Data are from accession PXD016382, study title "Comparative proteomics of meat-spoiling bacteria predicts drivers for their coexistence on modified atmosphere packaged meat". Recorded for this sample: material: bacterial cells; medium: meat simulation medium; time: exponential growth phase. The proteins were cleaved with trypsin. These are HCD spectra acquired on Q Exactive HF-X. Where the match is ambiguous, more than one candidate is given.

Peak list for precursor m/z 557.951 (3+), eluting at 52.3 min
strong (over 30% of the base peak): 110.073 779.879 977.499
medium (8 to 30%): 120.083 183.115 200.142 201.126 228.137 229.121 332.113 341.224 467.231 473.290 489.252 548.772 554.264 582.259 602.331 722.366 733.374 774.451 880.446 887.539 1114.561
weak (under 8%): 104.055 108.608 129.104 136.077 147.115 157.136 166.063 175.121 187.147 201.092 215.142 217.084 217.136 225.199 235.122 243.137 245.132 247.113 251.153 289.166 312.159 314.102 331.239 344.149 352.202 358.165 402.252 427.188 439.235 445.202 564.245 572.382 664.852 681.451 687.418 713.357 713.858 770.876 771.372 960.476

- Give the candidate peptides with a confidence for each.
  - LDDTIHPFMEALNR (confidence 99%)

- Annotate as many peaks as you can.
  m/z 104.06: immonium M
m/z 110.07: immonium H
m/z 120.08: immonium F
m/z 175.12: y1
m/z 187.15: internal-TI-CO
m/z 200.14: internal-LN-CO
m/z 201.13: a2
m/z 215.14: internal-TI
m/z 217.08: internal-DT
m/z 217.14: internal-PF-CO
m/z 228.14: internal-LN
m/z 229.12: b2
m/z 235.12: internal-HP
m/z 245.13: internal-PF
m/z 251.15: internal-IH
m/z 289.17: y2
m/z 314.10: internal-DDT-H2O
m/z 332.11: internal-DDT
m/z 344.15: b3
m/z 352.20: internal-TIH
m/z 402.25: y3
m/z 427.19: b4-H2O
m/z 445.20: b4
m/z 467.23: internal-DTIH
m/z 473.29: y4
m/z 489.25: y8^2+
m/z 602.33: y5
m/z 664.85: y11^2+
m/z 713.36: y12-H2O^2+
m/z 713.86: y12-NH3^2+
m/z 722.37: y12^2+
m/z 733.37: y6
m/z 770.88: y13-H2O^2+
m/z 771.37: y13-NH3^2+
m/z 779.88: y13^2+
m/z 880.45: y7
m/z 960.48: y8-NH3
m/z 977.50: y8
m/z 1114.56: y9

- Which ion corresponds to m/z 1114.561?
  m/z 1114.561 is assigned as y9, that is, the last 9 residues (HPFMEALNR), charge 1+.

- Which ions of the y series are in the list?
  y1, y2, y3, y4, y5, y6, y7, y8, y9, y11, y12 and y13.